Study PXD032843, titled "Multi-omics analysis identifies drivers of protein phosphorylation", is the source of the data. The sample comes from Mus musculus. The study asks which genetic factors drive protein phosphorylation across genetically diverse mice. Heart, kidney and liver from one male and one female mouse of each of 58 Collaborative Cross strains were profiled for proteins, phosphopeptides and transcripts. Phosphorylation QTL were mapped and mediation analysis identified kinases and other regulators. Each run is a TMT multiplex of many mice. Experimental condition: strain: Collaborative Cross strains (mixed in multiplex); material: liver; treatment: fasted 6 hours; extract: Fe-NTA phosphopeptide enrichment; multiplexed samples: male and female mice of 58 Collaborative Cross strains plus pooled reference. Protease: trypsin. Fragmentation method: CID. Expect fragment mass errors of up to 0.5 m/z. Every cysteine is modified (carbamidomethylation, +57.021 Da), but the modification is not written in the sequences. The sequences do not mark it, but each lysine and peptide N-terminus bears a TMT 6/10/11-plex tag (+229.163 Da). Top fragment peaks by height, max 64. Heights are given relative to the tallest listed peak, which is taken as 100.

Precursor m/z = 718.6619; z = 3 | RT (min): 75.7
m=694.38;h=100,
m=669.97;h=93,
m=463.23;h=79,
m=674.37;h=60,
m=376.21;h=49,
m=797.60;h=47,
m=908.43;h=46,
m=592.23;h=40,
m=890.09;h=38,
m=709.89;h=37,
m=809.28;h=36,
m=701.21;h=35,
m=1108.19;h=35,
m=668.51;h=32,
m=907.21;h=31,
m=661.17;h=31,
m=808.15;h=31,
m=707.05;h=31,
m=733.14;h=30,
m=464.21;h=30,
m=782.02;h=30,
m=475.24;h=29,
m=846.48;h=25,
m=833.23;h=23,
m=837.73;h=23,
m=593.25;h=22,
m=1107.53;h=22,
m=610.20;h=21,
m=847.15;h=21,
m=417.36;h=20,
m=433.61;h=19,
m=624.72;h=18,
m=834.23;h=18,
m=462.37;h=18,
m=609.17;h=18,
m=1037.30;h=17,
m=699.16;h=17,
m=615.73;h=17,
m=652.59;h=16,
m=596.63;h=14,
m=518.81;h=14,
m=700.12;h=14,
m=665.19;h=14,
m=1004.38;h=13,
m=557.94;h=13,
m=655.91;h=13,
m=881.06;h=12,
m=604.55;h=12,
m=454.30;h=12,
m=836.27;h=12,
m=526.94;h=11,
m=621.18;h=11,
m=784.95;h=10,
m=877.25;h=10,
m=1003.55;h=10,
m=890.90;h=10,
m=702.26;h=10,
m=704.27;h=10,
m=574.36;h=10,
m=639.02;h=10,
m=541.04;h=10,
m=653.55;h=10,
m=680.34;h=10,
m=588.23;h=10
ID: TMFAQVES(ph)DDEESK - 99%
Mods: phosphorylation on S8
Formula: C82[13C]8H143N18[15N]2O36PS
Precursor mass error: -0.1 ppm
Intensity explained: 22%
Organism: Mus musculus
Residues whose order the peaks leave open: T1-F3, Q5-E7, S8-D9, D10-E11
Fragment annotation: y_1 = 376.21, y_2 = 463.23, y_2 M+1 = 464.21, b_7^2 = 518.81, y_3 = 592.23, b_3 = 609.17, y_9-H3PO4^2 or y_8^2 = 624.72, b_4 = 680.34, y_4-NH3 = 704.27, y_5 = 836.27, b_12^2 = 846.48, b_13^2 = 890.09